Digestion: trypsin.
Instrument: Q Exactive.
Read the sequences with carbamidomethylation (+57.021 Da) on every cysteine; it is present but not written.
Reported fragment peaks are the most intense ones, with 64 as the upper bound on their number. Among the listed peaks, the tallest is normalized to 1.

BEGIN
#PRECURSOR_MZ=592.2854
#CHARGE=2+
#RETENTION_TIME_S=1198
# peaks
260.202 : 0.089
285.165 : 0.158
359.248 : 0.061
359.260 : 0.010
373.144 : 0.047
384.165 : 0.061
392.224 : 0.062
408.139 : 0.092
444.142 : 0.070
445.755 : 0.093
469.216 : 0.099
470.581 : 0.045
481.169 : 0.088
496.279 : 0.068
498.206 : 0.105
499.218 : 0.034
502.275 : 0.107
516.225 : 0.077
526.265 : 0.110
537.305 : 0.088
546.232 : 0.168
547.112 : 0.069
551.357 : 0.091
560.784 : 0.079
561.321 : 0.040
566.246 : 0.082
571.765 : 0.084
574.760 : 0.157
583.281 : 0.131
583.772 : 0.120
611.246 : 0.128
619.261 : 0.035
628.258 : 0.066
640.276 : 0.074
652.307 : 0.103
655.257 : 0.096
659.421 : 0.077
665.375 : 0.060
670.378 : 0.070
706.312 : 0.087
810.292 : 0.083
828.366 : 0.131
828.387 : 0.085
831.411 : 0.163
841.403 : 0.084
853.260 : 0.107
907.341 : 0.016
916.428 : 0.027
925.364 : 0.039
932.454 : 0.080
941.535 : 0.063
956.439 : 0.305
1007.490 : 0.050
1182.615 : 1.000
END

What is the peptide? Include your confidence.
NHTYMYNLK
Assignment confidence: very high

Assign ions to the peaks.
260.202 (y2); 537.305 (y4); 831.411 (y6); 932.454 (y7); 516.225 (b4); 526.265 (y8-H2O++); 498.206 (b4-H2O); 907.341 (b7-NH3); 583.281 (precursor-H2O++); 583.772 (precursor-NH3++)

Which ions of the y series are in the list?
y2, y4, y6 and y7.

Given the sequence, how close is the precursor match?
The calculated m/z comes out at 592.2819, for an error of +6.0 ppm.

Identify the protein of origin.
Mitochondrial NADH:ubiquinone oxidoreductase 16 kDa subunit (CHLRE_08g378050v5, Q6QAY0), residues 84 to 92.

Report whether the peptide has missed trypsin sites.
None.